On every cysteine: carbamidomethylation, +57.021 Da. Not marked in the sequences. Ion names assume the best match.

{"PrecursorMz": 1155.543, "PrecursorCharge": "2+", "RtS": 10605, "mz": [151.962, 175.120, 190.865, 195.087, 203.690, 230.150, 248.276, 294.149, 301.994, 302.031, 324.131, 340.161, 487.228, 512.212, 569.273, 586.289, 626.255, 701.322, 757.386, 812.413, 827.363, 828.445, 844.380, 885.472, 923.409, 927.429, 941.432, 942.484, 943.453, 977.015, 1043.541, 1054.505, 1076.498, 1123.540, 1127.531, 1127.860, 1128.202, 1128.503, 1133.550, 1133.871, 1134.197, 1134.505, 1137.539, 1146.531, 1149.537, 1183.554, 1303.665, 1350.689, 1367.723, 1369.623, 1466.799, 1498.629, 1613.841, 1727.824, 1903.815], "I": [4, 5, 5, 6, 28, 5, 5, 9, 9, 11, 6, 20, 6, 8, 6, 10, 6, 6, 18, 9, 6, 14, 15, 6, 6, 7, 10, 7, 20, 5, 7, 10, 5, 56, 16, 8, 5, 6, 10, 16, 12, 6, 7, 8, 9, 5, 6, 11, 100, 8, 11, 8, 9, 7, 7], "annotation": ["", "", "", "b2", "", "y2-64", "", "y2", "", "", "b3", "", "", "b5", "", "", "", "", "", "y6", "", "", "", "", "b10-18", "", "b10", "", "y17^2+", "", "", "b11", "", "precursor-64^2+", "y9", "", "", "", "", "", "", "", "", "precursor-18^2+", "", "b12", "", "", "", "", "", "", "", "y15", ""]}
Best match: HGETSASASLLEEADYELLM(+15.99)K
Assignment confidence: confident
Modified residues: oxidation on M20
Calculated monoisotopic mass: 2309.0733 Da
Cleavages seen: 10 of 20
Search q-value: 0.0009
Protein: Titin (TTN, Q8WZ42)
Protein positions: 1162-1182
Protein's organism: Homo sapiens
Measured neutral mass: 2309.071 Da

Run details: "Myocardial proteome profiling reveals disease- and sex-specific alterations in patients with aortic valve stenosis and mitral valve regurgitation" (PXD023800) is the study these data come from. The sample is from Homo sapiens. Sample conditions: run type: pooled QC; method: Q Exactive HF-X, label-free data-dependent acquisition, unfractionated. Protease: trypsin. The spectra were recorded with HCD fragmentation.